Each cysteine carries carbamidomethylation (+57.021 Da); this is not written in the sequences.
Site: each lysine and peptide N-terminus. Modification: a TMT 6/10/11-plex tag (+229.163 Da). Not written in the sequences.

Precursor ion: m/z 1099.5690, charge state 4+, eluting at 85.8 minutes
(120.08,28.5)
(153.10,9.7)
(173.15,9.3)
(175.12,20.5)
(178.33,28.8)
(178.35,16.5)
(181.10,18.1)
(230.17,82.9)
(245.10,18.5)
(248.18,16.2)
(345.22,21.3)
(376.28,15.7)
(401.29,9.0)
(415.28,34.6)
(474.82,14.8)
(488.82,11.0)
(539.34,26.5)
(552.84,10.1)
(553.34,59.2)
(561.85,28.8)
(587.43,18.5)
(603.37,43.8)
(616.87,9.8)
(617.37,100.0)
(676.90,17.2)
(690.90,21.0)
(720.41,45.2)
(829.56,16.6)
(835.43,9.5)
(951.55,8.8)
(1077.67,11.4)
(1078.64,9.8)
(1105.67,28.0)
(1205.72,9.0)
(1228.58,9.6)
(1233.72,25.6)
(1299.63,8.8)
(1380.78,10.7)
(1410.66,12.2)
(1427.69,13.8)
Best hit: KIEFEQFLPM(+15.99)MQAISNNKDQATYEDFVEGLR
Confidence in the match: toss-up
Alternative assignments: KIEFEQFLPMM(+15.99)QAISNNKDQATYEDFVEGLR (toss-up)
From protein: Myosin light chain 1/3, skeletal muscle isoform (MYL1, P05976)
Location: 107-137
Measured neutral mass: 4394.247 Da
Peak identities, assuming the first:
(120.08,28.5) <Imm-F>
(153.10,9.7) <?>
(173.15,9.3) <?>
(175.12,20.5) <y1>
(178.33,28.8) <?>
(178.35,16.5) <?>
(181.10,18.1) <?>
(230.17,82.9) <intact tag>
(245.10,18.5) <PM(+15.99) internal>
(248.18,16.2) <?>
(345.22,21.3) <y3>
(376.28,15.7) <?>
(401.29,9.0) <?>
(415.28,34.6) <b3^2+>
(474.82,14.8) <?>
(488.82,11.0) <b4^2+>
(539.34,26.5) <?>
(552.84,10.1) <?>
(553.34,59.2) <b5^2+>
(561.85,28.8) <?>
(587.43,18.5) <b1>
(603.37,43.8) <?>
(616.87,9.8) <?>
(617.37,100.0) <b6^2+>
(676.90,17.2) <?>
(690.90,21.0) <b7^2+>
(720.41,45.2) <y6>
(829.56,16.6) <b3>
(835.43,9.5) <y7>
(951.55,8.8) <?>
(1077.67,11.4) <a5>
(1078.64,9.8) <?>
(1105.67,28.0) <b5>
(1205.72,9.0) <?>
(1228.58,9.6) <y10>
(1233.72,25.6) <b6>
(1299.63,8.8) <y11>
(1380.78,10.7) <?>
(1410.66,12.2) <y12-17>
(1427.69,13.8) <y12>

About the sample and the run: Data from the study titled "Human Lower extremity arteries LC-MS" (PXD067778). Sample source (organism): Homo sapiens. Sample conditions: material: lower extremity artery. Proteolysis was carried out with trypsin. How were the spectra acquired? On TripleTOF 5600, using HCD.